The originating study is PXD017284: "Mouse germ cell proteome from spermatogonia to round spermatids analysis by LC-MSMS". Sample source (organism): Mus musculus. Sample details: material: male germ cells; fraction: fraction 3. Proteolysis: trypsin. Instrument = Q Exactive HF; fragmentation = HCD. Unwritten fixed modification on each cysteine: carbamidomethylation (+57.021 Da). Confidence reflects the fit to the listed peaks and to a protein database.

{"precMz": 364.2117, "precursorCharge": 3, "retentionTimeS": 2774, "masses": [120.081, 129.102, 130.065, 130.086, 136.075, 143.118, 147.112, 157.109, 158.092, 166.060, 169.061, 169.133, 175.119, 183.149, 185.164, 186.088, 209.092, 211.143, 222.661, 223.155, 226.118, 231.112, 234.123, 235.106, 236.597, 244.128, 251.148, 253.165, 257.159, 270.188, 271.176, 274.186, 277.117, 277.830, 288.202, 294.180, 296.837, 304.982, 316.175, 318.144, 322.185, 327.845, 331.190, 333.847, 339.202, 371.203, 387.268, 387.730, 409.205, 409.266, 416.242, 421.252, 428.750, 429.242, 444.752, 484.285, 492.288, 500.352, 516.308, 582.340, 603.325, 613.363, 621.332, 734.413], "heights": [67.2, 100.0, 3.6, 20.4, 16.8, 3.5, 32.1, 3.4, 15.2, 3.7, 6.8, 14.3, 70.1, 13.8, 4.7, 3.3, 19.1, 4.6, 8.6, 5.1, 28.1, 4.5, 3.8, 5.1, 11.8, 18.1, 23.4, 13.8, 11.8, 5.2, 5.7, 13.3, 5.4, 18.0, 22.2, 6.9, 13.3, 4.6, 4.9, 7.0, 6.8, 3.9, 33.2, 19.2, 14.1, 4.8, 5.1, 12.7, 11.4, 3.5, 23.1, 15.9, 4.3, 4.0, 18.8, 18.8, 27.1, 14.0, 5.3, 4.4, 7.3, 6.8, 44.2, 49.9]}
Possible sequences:
  IDKLEAFVR, 99%
Modified residues: none; Calculated monoisotopic mass: 1089.6182 Da; Bond coverage: 6 of 8; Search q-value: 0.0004; Species: Mus musculus
Peak identities:
| m/z | ion |
|---|---|
| 175.12 | y(1) |
| 120.08 | immonium F |
| 734.41 | y(6) |
| 621.33 | y(5) |
| 492.29 | y(4) |
| 421.25 | y(3) |
| 158.09 | y(1)-NH3 |
| 339.20 | b(3)-H2O |
| 274.19 | y(2) |
| 257.16 | y(2)-NH3 |
| 603.33 | y(5)-H2O |
| 157.11 | y(1)-H2O |